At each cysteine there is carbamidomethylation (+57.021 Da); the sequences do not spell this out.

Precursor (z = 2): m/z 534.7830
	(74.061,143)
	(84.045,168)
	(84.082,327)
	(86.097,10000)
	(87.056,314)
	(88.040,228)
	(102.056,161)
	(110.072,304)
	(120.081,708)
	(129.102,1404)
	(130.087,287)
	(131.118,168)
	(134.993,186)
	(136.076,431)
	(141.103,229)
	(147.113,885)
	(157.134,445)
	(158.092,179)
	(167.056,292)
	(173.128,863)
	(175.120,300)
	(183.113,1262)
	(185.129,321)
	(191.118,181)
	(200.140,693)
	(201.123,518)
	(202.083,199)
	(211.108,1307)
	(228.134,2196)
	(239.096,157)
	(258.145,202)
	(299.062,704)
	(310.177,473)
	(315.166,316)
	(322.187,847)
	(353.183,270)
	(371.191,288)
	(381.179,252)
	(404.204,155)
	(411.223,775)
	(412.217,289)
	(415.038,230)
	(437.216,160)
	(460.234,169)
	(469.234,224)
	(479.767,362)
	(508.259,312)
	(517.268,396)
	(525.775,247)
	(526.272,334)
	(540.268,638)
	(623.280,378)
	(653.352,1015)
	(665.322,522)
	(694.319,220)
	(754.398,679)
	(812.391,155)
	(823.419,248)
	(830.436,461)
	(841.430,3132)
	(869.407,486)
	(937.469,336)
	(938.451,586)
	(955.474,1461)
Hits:
* LNSTLETYK, probability 99%
Modifications: none
Molecular formula: C47H77N11O17
Calculated mass: 1067.5499 Da
Explained intensity: 69%
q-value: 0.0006
Protein's organism: Pristionchus pacificus
Measured neutral mass: 1067.551 Da
Stretches of unproven order: none
Assigned peaks: 86.097 [immonium L/I], 841.430 [y7], 228.134 [b2], 955.474 [y8], 129.102 [y1-H2O], 211.108 [b2-NH3], 653.352 [y5], 147.113 [y1], 411.223 [y3], 200.140 [a2], 754.398 [y6], 540.268 [y4], 938.451 [y8-NH3], 310.177 [y2], 136.076 [immonium Y], 937.469 [y8-H2O], 526.272 [precursor-NH3++], 84.082 [immonium K-NH3], 315.166 [b3], 87.056 [immonium N], 412.217 [y7-H2O++], 130.087 [y1-NH3], 823.419 [y7-H2O], 525.775 [precursor-H2O++], 469.234 [y8-H2O++], 202.083 [internal-NS], 84.045 [immonium E-H2O], 102.056 [immonium E], 74.061 [immonium T]
Further peaks fit a co-eluting peptide: SLGFGSTSGTR (2+, m/z 535.27): 175.120 [y1], 201.123 [b2], 258.145 [b3], 665.322 [y7], 812.391 [y8], 869.407 [y9]

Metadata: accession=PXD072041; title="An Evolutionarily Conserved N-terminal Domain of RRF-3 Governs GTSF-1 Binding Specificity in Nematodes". Species in the dataset: Caenorhabditis briggsae and Pristionchus pacificus. Sample details: material: whole animals (gravid adults); genotype: wild type; treatment: IgG control (rabbit IgG); time: adult; extract: immunoprecipitation. For digestion, trypsin was used. MS/MS on Q Exactive Plus, fragmentation by HCD.